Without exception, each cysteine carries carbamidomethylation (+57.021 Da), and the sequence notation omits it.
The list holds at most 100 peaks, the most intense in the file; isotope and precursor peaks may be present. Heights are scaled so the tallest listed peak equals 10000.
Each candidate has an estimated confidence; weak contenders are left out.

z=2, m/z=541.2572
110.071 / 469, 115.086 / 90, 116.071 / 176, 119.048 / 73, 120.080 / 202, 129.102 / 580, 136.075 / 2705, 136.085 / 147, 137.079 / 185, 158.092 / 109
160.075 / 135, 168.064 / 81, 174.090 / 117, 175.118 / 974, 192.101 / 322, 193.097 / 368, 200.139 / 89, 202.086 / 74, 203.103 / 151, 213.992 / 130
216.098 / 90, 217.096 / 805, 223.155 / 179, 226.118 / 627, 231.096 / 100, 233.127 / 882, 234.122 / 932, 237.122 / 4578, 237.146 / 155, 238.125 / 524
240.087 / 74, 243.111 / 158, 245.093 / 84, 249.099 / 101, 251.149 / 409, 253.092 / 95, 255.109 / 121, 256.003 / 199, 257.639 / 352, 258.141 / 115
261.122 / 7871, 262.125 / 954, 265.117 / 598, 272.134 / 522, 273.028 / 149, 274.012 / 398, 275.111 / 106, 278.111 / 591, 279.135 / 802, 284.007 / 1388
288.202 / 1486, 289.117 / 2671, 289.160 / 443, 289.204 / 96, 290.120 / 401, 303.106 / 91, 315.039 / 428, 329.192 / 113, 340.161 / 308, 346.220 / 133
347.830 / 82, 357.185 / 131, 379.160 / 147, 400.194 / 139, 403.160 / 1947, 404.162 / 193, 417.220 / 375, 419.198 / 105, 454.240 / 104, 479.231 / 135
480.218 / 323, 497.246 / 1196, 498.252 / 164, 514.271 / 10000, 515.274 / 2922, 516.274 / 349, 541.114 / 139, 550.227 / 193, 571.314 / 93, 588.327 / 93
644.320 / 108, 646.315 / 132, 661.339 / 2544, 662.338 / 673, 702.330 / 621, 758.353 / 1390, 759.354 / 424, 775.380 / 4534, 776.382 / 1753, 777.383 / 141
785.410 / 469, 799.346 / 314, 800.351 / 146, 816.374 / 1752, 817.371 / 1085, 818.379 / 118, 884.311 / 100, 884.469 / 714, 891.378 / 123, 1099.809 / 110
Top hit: [Acetyl]-TYNFPQNR
Assignment confidence: secure
Modified residues: acetylation on the N-terminus; Calculated monoisotopic mass: 1080.4989 Da; Cleavages seen: 6 of 7; Protein: Peptide chain release factor 1-like, mitochondrial (MTRF1L, Q9UGC7); Position in protein: 326-333; Precursor neutral mass: 1080.500 Da; Order taken from the database: T1-Y2
Identified fragments: 514.271 y4; 775.380 y6; 515.274 y4 isotope; 136.075 imm. Y; 289.117 b2-H2O; 661.339 y5; 403.160 b3-H2O; 776.382 y6 isotope; 758.353 y6-NH3; 497.246 y4-NH3; 175.118 y1; 279.135 a2; 662.338 y5 isotope; 226.118 PQ internal; 278.111 YN internal; 272.134 y2-NH3; 289.160 y2; 759.354 y6-NH3 isotope; 290.120 b2-H2O isotope; 417.220 y3; 257.639 y4^2+; 516.274 y4 2nd isotope; 340.161 PQN internal; 120.080 imm. F; 404.162 b3-H2O isotope; 550.227 b4-H2O; 137.079 imm. Y isotope; 116.071 a1; 498.252 y4-NH3 isotope; 777.383 y6 2nd isotope; 400.194 y3-NH3; 258.141 y4^2+ isotope; 158.092 y1-NH3

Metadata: The sample was prepared from Homo sapiens. Proteolysis was carried out with trypsin. Ion dissociation was performed by HCD.